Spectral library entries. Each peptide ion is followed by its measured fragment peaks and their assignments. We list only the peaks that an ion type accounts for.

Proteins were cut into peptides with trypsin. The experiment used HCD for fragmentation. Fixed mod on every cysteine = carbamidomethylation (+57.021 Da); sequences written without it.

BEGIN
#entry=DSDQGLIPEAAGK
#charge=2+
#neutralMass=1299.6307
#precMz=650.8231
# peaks
572.303 <999> (y6)
685.388 <296> (y7)
855.493 <271> (y9)
346.208 <150> (y4)
300.082 <135> (b3-H2O)
298.139 <130> (PEA internal)
369.177 <130> (PEAA internal)
275.171 <109> (y3)
503.171 <93> (b5)
244.092 <90> (DQ internal)
203.066 <90> (b2)
204.134 <83> (y2)
185.056 <80> (b2-H2O)
798.469 <73> (y8)
227.102 <64> (PE internal)
175.071 <62> (a2)
616.257 <55> (b6)
301.115 <54> (DQG internal)
318.092 <52> (b3)
483.276 <51> (y10-H2O^2)
554.294 <49> (y6-H2O)
598.242 <46> (b6-H2O)
966.525 <40> (y10-NH3)
486.150 <37> (b5-NH3)
414.199 <35> (DQGL internal)
475.253 <35> (y5)
186.087 <35> (QG internal)
END
Conf.: secure

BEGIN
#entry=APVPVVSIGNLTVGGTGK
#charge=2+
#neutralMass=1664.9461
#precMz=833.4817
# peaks
1103.603 <999> (y12)
903.488 <997> (y10)
1398.797 <988> (y15)
169.097 <928> (b2)
197.128 <875> (PV internal)
169.133 <644> (PV-CO internal)
1202.673 <640> (y13)
419.224 <496> (y5)
296.196 <482> (VPV internal)
268.165 <417> (b3)
699.899 <414> (y15^2)
1016.569 <332> (y11)
619.344 <290> (y7)
365.215 <285> (b4)
141.102 <281> (a2)
518.292 <244> (y6)
383.229 <233> (PVVS internal)
846.469 <182> (y9)
732.431 <138> (y8)
147.113 <134> (y1)
464.291 <82> (b5)
1497.845 <79> (y16)
1301.741 <76> (y14)
1380.786 <74> (y15-H2O)
563.359 <69> (b6)
216.097 <63> (GGT internal)
601.836 <61> (y13^2)
201.123 <60> (SI internal)
1047.604 <56> (b11)
END
Conf.: secure

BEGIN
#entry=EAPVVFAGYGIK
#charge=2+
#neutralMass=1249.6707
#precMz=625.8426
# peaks
854.476 <999> (y8)
755.408 <832> (y7)
169.134 <805> (PV-CO internal)
197.128 <511> (PV internal)
608.340 <293> (y6)
953.543 <259> (y9)
537.304 <204> (y5)
173.092 <189> (a2)
525.802 <187> (y10^2)
379.198 <176> (b4-H2O)
1050.600 <165> (y10)
296.197 <163> (PVV internal)
280.129 <146> (b3-H2O)
317.219 <141> (y3)
201.087 <115> (b2)
147.113 <108> (y1)
480.283 <87> (y4)
183.076 <62> (b2-H2O)
260.197 <53> (y2)
397.210 <43> (b4)
478.267 <40> (b5-H2O)
349.151 <38> (AGYG internal)
298.140 <37> (b3)
278.114 <37> (GYG internal)
443.266 <35> (PVVF internal)
169.097 <32> (AP internal)
END
Conf.: secure